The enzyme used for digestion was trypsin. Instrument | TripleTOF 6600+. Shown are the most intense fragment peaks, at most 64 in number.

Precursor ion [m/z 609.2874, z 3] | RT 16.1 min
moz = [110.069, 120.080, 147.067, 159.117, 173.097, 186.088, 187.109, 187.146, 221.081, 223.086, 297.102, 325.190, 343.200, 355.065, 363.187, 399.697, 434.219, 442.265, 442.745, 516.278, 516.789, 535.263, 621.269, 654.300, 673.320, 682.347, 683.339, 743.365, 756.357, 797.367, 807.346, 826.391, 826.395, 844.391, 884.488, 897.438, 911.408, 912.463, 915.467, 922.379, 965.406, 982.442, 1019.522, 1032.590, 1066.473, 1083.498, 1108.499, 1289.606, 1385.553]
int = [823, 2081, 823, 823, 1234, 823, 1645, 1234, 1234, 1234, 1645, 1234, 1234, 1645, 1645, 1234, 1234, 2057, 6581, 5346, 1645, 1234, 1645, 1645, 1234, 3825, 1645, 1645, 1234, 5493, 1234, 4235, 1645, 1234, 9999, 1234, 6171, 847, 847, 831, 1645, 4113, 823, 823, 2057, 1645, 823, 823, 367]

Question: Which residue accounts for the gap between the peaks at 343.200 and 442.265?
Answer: Here the gap is 99.065, a match for valine (V) with its residue mass of 99.068.

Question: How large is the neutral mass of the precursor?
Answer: 1824.840 Da, from (m/z − 1.00728) × 3.

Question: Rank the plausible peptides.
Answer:
#1 LTQVDDATANDFTASEK (99%)

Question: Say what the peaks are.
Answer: y3 = 363.187; y4 = 434.219; y5 = 535.263; y6 = 682.347; y7 = 797.367; y8 = 911.408; y9 = 982.442; y10 = 1083.498; b3 = 343.200; b4 = 442.265; b7 = 743.365; b8 = 844.391; y9-NH3 = 965.406; y10-NH3 = 1066.473; b3-H2O = 325.190; b6-H2O = 654.300; b8-H2O = 826.395; b9-H2O = 897.438; a2 = 187.146; int(AN) = 186.088; immonium F = 120.080

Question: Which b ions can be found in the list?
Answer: b3, b4, b7 and b8.

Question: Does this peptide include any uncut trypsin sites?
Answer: Missed cleavages: none.